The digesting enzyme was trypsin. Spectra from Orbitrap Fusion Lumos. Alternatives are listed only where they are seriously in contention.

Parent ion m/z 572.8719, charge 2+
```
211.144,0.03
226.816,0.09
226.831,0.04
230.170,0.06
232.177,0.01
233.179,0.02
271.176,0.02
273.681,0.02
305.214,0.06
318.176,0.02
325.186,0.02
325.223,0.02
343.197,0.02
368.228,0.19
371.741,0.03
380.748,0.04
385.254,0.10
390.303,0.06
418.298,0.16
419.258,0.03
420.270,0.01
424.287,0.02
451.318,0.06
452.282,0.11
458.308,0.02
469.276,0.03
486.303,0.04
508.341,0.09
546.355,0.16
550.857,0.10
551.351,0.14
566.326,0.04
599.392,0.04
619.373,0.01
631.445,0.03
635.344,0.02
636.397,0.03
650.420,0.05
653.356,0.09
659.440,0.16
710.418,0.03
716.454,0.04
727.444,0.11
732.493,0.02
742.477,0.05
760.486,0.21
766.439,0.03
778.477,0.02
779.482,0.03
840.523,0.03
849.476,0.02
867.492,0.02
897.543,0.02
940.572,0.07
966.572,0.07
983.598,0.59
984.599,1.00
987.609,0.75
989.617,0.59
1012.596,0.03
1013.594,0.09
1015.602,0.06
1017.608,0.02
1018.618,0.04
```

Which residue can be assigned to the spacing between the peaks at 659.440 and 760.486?
Observed 101.046, residue mass 101.048, matched to threonine (T).

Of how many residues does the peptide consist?
7 residues.

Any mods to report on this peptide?
Yes, report a TMTpro tag on the N-terminus.

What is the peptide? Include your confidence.
(tmtpro)-IQLTPLR
Certainty: 90%

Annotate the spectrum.
- 271.18: y(2)-NH3
- 305.21: cleaved tag
- 325.19: internal-QLT-H2O
- 343.20: internal-QLT
- 368.23: y(3)-NH3
- 385.25: y(3)
- 390.30: a(1)
- 418.30: b(1)
- 469.28: y(4)-NH3
- 486.30: y(4)
- 546.36: b(2)
- 599.39: y(5)
- 631.45: a(3)
- 659.44: b(3)
- 710.42: y(6)-NH3
- 727.44: y(6)
- 732.49: a(4)
- 742.48: b(4)-H2O
- 760.49: b(4)

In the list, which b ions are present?
b1, b2, b3 and b4.

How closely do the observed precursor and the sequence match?
A theoretical m/z of 572.8723 puts the error at -0.7 ppm.

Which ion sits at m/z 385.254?
What appears at m/z 385.254 is y(3), namely the last 3 residues (PLR), charge 1+.